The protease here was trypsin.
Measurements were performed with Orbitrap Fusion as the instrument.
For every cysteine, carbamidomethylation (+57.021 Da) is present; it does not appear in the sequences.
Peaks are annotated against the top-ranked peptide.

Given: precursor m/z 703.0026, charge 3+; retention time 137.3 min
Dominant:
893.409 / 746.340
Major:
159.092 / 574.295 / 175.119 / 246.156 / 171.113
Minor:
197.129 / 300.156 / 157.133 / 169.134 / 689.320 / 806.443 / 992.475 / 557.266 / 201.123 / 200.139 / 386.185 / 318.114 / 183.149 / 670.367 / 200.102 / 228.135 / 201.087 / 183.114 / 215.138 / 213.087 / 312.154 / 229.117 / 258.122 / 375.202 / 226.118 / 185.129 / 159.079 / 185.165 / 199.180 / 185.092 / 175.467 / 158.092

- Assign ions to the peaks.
  175.119 -> y1, 246.156 -> y2, 375.202 -> y3, 574.295 -> y5, 689.320 -> y6, 746.340 -> y7, 893.409 -> y8, 992.475 -> y9, 171.113 -> b2, 300.156 -> b3, 158.092 -> y1-17, 557.266 -> y5-17, 200.102 -> internal AQ, 200.139 -> internal QV-28, 201.087 -> internal AE, 201.123 -> internal VE-28, 228.135 -> internal QV, 229.117 -> internal VE, 258.122 -> internal WA, 318.114 -> internal MAD, 386.185 -> internal WAQ, 159.092 -> imm. W

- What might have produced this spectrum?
  AVEMADIWAQVFGDQAEAR, very strong